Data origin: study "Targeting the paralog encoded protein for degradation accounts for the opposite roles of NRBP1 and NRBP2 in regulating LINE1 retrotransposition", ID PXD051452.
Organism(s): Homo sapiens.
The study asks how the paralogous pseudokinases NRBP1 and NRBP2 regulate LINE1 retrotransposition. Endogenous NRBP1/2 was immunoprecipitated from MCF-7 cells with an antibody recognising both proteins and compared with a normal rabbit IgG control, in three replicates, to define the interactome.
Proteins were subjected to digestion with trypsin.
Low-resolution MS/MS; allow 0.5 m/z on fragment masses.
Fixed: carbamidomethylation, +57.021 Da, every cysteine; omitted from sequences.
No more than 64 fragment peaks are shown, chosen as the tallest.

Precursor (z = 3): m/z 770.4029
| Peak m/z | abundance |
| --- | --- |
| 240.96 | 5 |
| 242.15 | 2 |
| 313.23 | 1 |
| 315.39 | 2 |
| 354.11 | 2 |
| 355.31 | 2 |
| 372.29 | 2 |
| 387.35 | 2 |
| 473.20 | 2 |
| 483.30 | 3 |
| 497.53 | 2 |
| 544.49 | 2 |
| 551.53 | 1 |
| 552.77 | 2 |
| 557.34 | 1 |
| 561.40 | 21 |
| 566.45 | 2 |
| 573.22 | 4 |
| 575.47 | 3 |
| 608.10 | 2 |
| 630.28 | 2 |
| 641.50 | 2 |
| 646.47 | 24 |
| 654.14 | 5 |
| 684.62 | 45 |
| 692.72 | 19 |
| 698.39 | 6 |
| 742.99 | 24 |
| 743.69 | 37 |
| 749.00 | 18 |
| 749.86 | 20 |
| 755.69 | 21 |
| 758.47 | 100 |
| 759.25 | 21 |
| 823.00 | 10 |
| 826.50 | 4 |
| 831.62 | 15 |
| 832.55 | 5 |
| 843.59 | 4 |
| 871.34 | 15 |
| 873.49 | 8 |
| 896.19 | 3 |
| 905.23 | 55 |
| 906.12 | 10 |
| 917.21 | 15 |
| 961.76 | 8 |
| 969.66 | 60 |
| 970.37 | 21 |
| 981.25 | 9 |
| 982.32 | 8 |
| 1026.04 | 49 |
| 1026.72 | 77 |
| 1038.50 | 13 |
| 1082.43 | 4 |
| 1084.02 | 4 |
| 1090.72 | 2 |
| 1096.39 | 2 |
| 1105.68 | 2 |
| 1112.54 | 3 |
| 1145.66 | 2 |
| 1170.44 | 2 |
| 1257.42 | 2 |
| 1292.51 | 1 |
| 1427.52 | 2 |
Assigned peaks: 497.53 [y8²⁺], 561.40 [y9²⁺ +K], 646.47 [y11²⁺ +GL], 831.62 [y14²⁺ +QIE], 905.23 [y15²⁺ +M(+15.99)], 969.66 [y16²⁺ +E], 1026.04 [y17²⁺ +L], 684.62 [y17³⁺], 1084.02 [y18²⁺ +D], 372.29 [b3 +(+42.01)-TDL], 961.76 [b16²⁺], 1082.43 [b18²⁺ +LK], 896.19 [y15-H2O²⁺], 240.96 [b2-H2O], 354.11 [b3-H2O], 483.30 [b4-H2O], 1170.44 [b10-H2O], 758.47 [y13-H2O²⁺ or b6-H2O]
Peptide matches:
1) (+42.01)-TDLEM(+15.99)QIEGLKEELAYLKK, moderate